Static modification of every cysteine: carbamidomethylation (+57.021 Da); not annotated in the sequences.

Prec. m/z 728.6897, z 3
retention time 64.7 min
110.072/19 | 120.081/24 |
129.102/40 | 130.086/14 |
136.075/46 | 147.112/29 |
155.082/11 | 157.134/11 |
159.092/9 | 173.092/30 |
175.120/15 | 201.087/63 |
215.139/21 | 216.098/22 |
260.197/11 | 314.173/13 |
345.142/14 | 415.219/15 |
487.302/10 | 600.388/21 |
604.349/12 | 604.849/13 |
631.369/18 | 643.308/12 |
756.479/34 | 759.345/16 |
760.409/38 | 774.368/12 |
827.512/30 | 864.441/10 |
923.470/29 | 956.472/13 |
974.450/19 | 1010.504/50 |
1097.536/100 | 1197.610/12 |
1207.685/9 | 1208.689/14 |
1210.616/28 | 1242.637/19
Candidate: AEITSQESQISSYEEELLK
Posterior probability: 99%
PTMs: none; Formula: C93H150N22O38; Monoisotopic mass: 2183.0481 Da; Precursor mass error: -0.4 ppm; Intensity explained: 66%; Backbone bonds with an ion: 12 of 18; Source protein: Epidermal growth factor receptor substrate 15 (Eps15, P42567); Position in protein: 431-449; Precursor neutral mass: 2183.047 Da; Order not fixed by the main ion series: A1-E2, S5-E7, S8-Q9, E15-L17
Marked peaks: 129.10: y1-H2O | 130.09: y1-NH3 | 136.08: imm Y | 147.11: y1 | 173.09: a2 | 201.09: b2 | 215.14: internal IT | 216.10: internal SQ | 260.20: y2 | 314.17: b3 | 345.14: internal SQE | 415.22: b4 | 631.37: y5 | 759.35: b7 | 760.41: y6 | 923.47: y7 | 974.45: b9 | 1010.50: y8 | 1097.54: y9 | 1210.62: y10

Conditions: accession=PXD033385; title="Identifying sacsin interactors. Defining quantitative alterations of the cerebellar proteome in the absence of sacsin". Species in the dataset: Homo sapiens and Mus musculus. Recorded for this sample: strain: C57BL/6; material: cerebellum; genotype: Sacs knockout; extract: whole tissue lysate (8 M urea); method: Orbitrap Exploris 480. The proteins had been digested by trypsin. MS2 fragmentation method: HCD.